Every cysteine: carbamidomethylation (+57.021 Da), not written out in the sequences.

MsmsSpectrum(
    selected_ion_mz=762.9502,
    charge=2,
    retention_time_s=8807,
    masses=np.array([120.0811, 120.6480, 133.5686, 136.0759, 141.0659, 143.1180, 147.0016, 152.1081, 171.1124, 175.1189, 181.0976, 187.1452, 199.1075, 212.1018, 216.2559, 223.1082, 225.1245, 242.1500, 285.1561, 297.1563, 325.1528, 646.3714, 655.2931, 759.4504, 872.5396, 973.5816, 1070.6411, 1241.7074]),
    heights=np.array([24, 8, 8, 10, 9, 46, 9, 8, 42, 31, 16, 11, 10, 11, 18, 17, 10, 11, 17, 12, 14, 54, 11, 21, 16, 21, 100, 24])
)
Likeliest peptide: AVIGNPTLIGAIMVR
P(correct): 0.99
Alternative assignments: none found
Mods: none
Theoretical neutral mass: 1523.8858 Da
Precursor mass error: +0.1 ppm
Bonds covered: 8 of 14
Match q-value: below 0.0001
Protein match: NADP-dependent malic enzyme (maeB, B4EY66)
Taxon: Proteus mirabilis
Observed mass: 1523.886 Da
Residues whose order the peaks leave open: A1-V2, G4-N5, G10-V14
Fragment matches: a2+ (143.12), b2+ (171.11), y1+ (175.12), PT-H2O internal (181.10), PT internal (199.11), NP internal (212.10), IGA internal (242.15), IGN internal (285.16), y6+ (646.37), y7+ (759.45), y8+ (872.54), y9+ (973.58), y10+ (1070.64), y12+ (1241.71)

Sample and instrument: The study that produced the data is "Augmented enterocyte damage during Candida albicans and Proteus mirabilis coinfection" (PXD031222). Species listed for the study: Candida albicans and Proteus mirabilis HI4320. Proteins were cut into peptides with trypsin. Which instrument? Q Exactive HF.